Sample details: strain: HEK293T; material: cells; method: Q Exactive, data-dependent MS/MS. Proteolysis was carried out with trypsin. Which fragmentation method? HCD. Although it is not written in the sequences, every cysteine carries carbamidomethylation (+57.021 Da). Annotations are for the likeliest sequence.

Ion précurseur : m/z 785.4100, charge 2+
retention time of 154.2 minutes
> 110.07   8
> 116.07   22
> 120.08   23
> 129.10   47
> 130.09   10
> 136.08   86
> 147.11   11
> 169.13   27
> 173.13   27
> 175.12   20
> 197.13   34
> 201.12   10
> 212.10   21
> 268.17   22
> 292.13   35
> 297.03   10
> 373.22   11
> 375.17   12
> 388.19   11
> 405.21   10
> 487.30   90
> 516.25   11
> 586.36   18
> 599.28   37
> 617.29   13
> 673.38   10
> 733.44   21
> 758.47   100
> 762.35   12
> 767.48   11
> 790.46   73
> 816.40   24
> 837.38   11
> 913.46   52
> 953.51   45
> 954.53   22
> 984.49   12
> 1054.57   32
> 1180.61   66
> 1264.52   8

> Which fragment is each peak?
ion	m/z
y(1) +K	147.11
y(4) +PSR	487.30
y(5) +V	586.36
y(6) +F	733.44
y(7) +G	790.46
y(8) +Y	953.51
y(9) +T	1054.57
b(3) +(pyro)-QIY	388.19
b(4) +Q	516.25
b(5) +T	617.29
b(7) +YG	837.38
y(1)-18	129.10
y(1)-17	130.09
y(3)-17	373.22
b(5)-18	599.28
b(6)-18	762.35
a(2)	197.13
internal YQ	292.13
internal IYQ	405.21
immonium F	120.08
immonium Y	136.08

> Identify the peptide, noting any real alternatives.
* (pyro)-QIYQTYGFVPSRK (0.99)

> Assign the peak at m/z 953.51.
The peak at m/z 953.51 is y(8): the last 8 residues (YGFVPSRK), charge 1+.

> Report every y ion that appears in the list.
y1, y4, y5, y6, y7, y8 and y9.

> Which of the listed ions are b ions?
b3, b4, b5 and b7.

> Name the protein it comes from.
Heat shock 70 kDa protein 13 (HSPA13, P48723), residues 270 to 282.